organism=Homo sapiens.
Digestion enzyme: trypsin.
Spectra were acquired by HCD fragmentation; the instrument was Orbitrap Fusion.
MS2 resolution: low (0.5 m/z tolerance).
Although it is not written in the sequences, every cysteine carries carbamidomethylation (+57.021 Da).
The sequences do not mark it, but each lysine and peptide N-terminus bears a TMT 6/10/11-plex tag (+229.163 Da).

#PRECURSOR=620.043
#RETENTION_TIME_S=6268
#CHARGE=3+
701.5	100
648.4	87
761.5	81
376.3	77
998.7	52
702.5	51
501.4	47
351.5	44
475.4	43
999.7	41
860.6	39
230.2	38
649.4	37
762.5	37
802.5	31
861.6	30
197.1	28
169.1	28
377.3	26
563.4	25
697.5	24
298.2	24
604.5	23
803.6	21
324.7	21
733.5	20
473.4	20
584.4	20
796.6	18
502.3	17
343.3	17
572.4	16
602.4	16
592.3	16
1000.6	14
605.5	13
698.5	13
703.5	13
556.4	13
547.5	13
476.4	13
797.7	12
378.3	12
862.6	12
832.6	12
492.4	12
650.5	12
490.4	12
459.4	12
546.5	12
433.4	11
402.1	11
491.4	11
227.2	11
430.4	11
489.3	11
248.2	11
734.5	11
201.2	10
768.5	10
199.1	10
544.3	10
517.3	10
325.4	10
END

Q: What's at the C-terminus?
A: K, that is, lysine.

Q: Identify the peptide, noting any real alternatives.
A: LSAM(ox)LVPVTPEVK
How sure: 99%

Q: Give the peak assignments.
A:
| m/z | ion |
|---|---|
| 343.3 | b1 |
| 351.5 | y4²⁺ |
| 376.3 | y1 |
| 377.3 | y1 iso1 |
| 402.1 | y5²⁺ |
| 430.4 | b2 |
| 473.4 | a3 |
| 475.4 | y2 |
| 476.4 | y2 iso1 |
| 501.4 | b3 |
| 502.3 | b3 iso1 |
| 604.5 | y3 |
| 648.4 | b4 |
| 649.4 | b4 iso1 |
| 701.5 | y4 |
| 702.5 | y4 iso1 |
| 761.5 | b5 |
| 762.5 | b5 iso1 |
| 802.5 | y5 |
| 860.6 | b6 |
| 998.7 | y7 |
| 999.7 | y7 iso1 |

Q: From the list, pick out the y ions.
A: y1, y2, y3, y4, y5 and y7.

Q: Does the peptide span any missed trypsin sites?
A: Zero missed sites.

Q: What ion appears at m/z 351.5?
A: Ion y4²⁺ is the peak at m/z 351.5: the last 4 residues (PEVK), charge 2+.